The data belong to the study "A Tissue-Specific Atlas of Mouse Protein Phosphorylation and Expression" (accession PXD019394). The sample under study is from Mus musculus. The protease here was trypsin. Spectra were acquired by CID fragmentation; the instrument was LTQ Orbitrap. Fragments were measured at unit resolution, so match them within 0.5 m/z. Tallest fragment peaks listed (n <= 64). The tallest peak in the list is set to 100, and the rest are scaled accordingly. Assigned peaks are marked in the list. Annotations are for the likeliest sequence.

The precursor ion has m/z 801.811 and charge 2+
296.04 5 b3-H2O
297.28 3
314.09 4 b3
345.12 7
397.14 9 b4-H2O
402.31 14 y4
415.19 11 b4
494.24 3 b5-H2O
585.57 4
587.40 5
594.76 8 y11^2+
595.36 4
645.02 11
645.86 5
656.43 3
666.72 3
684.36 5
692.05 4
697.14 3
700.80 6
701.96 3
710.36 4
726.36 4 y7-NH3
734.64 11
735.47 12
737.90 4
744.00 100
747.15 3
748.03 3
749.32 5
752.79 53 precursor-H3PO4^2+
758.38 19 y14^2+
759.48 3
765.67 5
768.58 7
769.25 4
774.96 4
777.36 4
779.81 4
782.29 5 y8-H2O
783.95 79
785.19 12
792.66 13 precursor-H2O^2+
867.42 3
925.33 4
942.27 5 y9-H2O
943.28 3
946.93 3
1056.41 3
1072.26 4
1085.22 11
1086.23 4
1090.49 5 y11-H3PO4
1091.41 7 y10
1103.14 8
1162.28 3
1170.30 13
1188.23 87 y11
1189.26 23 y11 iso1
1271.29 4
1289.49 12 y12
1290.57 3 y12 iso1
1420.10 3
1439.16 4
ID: SPETPMC(cam)GSSS(ph)PSAK
Match confidence: 0.65
Also possible: SPETPMC(cam)GSS(ph)SPSAK, 0.30
From protein: Cell division cycle-associated protein 2 (Cdca2, Q14B71)
Precursor neutral mass: 1601.607 Da